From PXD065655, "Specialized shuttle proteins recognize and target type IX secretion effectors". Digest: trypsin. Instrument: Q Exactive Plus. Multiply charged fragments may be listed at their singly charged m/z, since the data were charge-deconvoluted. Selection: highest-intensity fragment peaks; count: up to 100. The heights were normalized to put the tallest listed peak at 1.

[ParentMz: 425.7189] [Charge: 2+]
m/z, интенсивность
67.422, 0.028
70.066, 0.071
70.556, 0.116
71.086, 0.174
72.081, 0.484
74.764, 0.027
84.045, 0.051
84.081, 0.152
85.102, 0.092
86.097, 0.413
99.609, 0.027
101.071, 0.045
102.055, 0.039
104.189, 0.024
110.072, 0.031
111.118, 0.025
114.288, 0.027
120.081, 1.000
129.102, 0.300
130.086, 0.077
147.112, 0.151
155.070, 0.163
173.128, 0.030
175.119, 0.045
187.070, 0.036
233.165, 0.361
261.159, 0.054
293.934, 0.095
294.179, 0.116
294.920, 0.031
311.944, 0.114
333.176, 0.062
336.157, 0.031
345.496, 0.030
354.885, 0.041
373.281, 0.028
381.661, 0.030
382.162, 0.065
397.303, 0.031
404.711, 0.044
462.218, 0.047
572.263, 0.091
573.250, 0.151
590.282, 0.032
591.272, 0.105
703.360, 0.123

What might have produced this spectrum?
1) FLQEGEK, 0.98

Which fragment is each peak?
y1 = 147.112, y3 = 333.176, y4 = 462.218, y5 = 590.282, y6 = 703.360, b2 = 261.159, y1-H2O = 129.102, y1-NH3 = 130.086, y5-H2O = 572.263, y5-NH3 = 573.250, a2 = 233.165, int EG = 187.070, immonium E-H2O = 84.045, immonium K-NH3 = 84.081, immonium L/I = 86.097, immonium Q = 101.071, immonium E = 102.055, immonium F = 120.081

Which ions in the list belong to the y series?
y1, y3, y4, y5 and y6.

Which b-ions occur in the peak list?
b2.